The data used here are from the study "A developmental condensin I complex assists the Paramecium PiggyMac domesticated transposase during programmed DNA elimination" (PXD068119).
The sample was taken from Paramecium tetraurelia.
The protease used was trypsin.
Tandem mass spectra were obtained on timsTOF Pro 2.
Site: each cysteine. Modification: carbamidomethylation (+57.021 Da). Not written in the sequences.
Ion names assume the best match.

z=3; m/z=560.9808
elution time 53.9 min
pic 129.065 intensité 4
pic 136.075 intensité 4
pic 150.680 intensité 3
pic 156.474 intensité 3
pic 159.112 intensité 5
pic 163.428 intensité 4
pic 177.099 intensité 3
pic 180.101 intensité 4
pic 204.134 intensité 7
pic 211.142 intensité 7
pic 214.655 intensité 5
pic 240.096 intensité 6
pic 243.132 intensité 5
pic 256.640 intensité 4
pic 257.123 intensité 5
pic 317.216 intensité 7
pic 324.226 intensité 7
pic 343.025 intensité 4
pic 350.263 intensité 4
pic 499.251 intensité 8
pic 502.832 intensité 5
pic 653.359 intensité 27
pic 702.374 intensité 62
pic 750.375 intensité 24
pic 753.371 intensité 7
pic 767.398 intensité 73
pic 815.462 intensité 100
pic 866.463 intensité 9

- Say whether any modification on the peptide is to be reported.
  No, none to report.

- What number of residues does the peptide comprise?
  Residues: 15.

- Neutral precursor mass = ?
  The neutral mass is 1679.921 Da, from (m/z − 1.00728) × 3.

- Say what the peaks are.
  204.134 [y2], 317.216 [y3], 159.112 [y3(2+)], 702.374 [y6], 815.462 [y7], 211.142 [b2], 324.226 [b3], 653.359 [b6], 767.398 [b7], 866.463 [b8], 750.375 [b7-NH3], 243.132 [int(IE)], 257.123 [int(QQ)], 499.251 [int(IEQQ)]

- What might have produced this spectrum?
  IPITNNNVIEQQLGK (confidence 99%)